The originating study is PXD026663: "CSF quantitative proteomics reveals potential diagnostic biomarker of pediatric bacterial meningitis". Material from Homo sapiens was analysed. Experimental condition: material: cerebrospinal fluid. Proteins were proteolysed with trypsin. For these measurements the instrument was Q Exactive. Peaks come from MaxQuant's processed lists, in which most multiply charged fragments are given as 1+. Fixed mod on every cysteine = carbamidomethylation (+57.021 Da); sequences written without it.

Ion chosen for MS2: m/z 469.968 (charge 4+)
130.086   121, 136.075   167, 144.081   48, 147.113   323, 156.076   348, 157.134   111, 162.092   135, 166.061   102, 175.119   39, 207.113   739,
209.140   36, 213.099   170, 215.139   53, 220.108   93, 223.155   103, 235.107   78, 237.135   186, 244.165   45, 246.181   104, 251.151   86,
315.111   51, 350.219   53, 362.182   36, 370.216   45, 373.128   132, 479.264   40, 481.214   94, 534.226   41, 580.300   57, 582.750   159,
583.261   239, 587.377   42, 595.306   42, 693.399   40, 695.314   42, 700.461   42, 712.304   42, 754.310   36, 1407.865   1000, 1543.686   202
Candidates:
1. SFVHLEPMSHELPCGH	confident, 98%
Modifications: only the fixed ones; Elemental formula: C82H121N23O24S2; Monoisotopic mass: 1875.8396 Da; From protein: Alpha-2-macroglobulin (A2M, P01023); Protein positions: 457-472; Precursor neutral mass: 1875.843 Da; Cleavage: one end was not made by the enzyme; Order taken from the database: S1-F2, H4-E6, M8-H10, L12-P13
Labelled peaks: 207.113 -> a2 | 156.076 -> y1 | 583.261 -> y5 | 1543.686 -> y13 | 213.099 -> y2 | 582.750 -> y10^2 | 373.128 -> y3 | 235.107 -> b2 | 350.219 -> int. VHL | 315.111 -> int. PCG | 695.314 -> int. PMSHEL | 712.304 -> y6 | 534.226 -> y9^2 | 479.264 -> int. VHLE